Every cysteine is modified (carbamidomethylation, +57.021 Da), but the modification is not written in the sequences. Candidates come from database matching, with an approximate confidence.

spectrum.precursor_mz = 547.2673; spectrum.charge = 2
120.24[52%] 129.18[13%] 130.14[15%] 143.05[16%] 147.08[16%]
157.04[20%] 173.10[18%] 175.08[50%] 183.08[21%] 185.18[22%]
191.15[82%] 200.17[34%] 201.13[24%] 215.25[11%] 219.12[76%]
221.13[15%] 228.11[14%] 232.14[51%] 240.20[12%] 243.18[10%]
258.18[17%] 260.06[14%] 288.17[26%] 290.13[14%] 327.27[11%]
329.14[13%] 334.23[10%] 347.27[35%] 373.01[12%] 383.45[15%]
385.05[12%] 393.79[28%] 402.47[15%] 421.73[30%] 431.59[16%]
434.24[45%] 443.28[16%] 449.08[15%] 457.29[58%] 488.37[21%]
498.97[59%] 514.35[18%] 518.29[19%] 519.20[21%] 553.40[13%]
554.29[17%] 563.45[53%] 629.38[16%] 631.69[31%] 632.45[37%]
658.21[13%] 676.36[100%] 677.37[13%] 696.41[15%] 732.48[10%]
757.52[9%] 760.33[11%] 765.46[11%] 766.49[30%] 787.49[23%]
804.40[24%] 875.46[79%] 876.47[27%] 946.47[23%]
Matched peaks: y1 at 175.08, y2 at 232.14, y3 at 347.27, y4 at 434.24, y6 at 676.36, y7 at 804.40, y8 at 875.46, y9 at 946.47, b2 at 219.12, b3 at 290.13, y1-H2O at 157.04, y3-H2O at 329.14, a2 at 191.15, y6 M+1 at 677.37, y8 M+1 at 876.47
Candidate peptides:
1. FAAQELSDGR, 99%
Mods: none | Share of listed intensity explained: 39% | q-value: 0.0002 | Species: Mycolicibacterium smegmatis | Observed mass: 1092.520 Da | Order not shown by the fragments: E5-L6

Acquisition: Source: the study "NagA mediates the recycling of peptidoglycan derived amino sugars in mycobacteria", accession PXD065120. Biological source: Mycolicibacterium smegmatis. Recorded for this sample: material: whole cells; medium: Middlebrook 7H9; time: mid-exponential phase (OD600 0.8); genotype: nagA deletion mutant. Proteolysis was carried out with trypsin. Instrument of acquisition: Orbitrap Fusion. Expect fragment mass errors of up to 0.5 m/z.